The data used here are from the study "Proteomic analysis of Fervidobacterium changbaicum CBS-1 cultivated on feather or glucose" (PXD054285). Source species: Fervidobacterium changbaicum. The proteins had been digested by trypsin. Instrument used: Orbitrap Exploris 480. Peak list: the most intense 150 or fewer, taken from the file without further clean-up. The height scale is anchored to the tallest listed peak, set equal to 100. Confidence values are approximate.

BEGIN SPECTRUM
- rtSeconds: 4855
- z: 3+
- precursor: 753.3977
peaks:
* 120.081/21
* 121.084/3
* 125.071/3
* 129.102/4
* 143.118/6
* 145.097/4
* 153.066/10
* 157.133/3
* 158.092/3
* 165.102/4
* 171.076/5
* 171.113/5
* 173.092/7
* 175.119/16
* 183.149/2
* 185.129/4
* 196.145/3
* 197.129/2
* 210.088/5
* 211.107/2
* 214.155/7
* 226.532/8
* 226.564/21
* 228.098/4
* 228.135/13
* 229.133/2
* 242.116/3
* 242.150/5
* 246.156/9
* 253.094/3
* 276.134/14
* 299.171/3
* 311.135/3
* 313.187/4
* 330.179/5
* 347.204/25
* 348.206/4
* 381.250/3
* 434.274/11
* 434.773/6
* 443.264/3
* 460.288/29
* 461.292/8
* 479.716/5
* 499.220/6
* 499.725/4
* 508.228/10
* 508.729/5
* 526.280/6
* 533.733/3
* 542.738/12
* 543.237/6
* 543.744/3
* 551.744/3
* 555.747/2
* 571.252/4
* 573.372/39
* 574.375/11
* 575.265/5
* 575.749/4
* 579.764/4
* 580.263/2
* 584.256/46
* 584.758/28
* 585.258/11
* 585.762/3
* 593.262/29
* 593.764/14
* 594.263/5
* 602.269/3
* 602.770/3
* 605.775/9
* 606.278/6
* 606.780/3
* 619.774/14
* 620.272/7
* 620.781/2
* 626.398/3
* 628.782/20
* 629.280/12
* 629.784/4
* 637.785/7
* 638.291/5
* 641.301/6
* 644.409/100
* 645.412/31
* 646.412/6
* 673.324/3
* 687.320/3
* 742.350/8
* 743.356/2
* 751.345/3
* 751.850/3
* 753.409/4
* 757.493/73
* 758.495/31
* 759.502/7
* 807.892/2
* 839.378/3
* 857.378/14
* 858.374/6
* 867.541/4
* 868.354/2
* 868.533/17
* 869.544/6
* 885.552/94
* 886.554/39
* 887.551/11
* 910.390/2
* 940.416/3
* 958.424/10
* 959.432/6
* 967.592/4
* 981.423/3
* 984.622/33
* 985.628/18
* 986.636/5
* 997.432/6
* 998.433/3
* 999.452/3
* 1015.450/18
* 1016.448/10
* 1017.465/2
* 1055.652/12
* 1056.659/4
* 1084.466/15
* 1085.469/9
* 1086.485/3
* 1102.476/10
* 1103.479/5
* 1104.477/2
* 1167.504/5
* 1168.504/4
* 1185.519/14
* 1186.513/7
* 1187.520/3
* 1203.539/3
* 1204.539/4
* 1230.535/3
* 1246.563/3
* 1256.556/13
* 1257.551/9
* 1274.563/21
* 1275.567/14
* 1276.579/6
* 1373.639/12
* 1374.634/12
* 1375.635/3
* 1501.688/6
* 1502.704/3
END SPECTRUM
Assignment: FQIHDTDTGSTAVQIALLTAR - secure, 99%
PTMs: none
Calculated mass: 2257.1703 Da
Mass error: +0.4 ppm
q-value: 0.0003
Species: Fervidobacterium changbaicum
Measured neutral mass: 2257.171 Da
Cleavage: one end was not made by the enzyme
Fragment annotation:
120.08  Imm-F
121.08  Imm-F 13C
143.12  int AV-28
145.10  int TA-28
157.13  int IA-28
158.09  y1-17
165.10  y3-18^2+
171.11  int AV
173.09  int TA
175.12  y1
185.13  int IA
214.16  int QI-28
228.14  int VQ
229.13  y2-17
242.15  int QI
246.16  y2
253.09  int HD
276.13  b2
299.17  int AVQ
313.19  int QIA
330.18  y3-17
347.20  y3
348.21  y3 13C
434.27  y8-18^2+
434.77  y8-18^2+ 13C
443.26  y4-17
460.29  y4
461.29  y4 13C
479.72  b8^2+
499.22  b9-18^2+
499.73  b9-18^2+ 13C
508.23  b9^2+
508.73  b9^2+ 13C
526.28  b4
542.74  b10-18^2+
543.24  b10-18^2+ 13C
543.74  b10-18^2+ 13C2
551.74  b10^2+
573.37  y5
574.38  y5 13C
593.26  b11-18^2+
593.76  b11-18^2+ 13C
594.26  b11-18^2+ 13C2
602.27  b11^2+
602.77  b11^2+ 13C
626.40  y6-18
628.78  b12-18^2+
629.28  b12-18^2+ 13C
629.78  b12-18^2+ 13C2
637.79  b12^2+
638.29  b12^2+ 13C
641.30  b5
644.41  y6
645.41  y6 13C
646.41  y6 13C2
687.32  b13^2+
742.35  b6
743.36  b6 13C
751.35  b14^2+
751.85  b14^2+ 13C
757.49  y7
758.50  y7 13C
759.50  y7 13C2
807.89  b15^2+
857.38  b7
858.37  b7 13C
867.54  y8-18
868.53  y8-17
885.55  y8
886.55  y8 13C
887.55  y8 13C2
940.42  b8-18
958.42  b8
959.43  b8 13C
967.59  y9-17
984.62  y9
985.63  y9 13C
986.64  y9 13C2
997.43  b9-18
998.43  b9-18 13C
1015.45  b9
1016.45  b9 13C
1055.65  y10
1056.66  y10 13C
1084.47  b10-18
1085.47  b10-18 13C
1102.48  b10
1103.48  b10 13C
1104.48  b10 13C2
1185.52  b11-18
1186.51  b11-18 13C
1187.52  b11-18 13C2
1203.54  b11
1204.54  b11 13C
1246.56  a12
1256.56  b12-18
1257.55  b12-18 13C
1274.56  b12
1275.57  b12 13C
1276.58  b12 13C2
1373.64  b13
1374.63  b13 13C
1375.64  b13 13C2
1501.69  b14
1502.70  b14 13C